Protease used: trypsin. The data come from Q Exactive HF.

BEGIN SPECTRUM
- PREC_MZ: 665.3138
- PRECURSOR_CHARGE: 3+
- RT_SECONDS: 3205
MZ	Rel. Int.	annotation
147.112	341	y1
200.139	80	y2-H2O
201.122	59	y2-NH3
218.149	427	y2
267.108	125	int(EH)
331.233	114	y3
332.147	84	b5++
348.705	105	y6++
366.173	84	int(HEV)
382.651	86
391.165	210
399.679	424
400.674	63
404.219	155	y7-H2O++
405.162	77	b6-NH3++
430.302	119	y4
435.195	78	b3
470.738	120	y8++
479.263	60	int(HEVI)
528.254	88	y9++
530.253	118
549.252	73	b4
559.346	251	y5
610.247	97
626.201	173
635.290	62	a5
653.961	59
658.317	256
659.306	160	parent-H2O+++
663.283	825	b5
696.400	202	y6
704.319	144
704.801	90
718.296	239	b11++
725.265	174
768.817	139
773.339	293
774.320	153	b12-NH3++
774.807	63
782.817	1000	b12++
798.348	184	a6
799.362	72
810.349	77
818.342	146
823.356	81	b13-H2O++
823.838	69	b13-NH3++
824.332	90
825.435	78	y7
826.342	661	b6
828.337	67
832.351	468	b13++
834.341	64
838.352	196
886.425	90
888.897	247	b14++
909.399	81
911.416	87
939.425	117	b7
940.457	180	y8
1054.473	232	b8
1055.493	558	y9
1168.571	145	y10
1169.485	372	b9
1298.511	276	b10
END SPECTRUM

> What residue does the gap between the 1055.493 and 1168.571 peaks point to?
The observed gap, 113.078, agrees with the residue mass of leucine or isoleucine (L/I), 113.084.

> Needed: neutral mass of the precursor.
By the relation M = (m/z − 1.00728) × 3, M is 1992.920 Da.

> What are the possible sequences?
YRDNNYLDDEHEVIAK
Estimated confidence: firm
Lower-ranked matches: n/a
Probably co-isolated: SGKGTAMAYDQIDGAPEER, 3+, precursor 665.97. Ions: y4 530.253, y6 658.317, y7 773.339, y8 886.425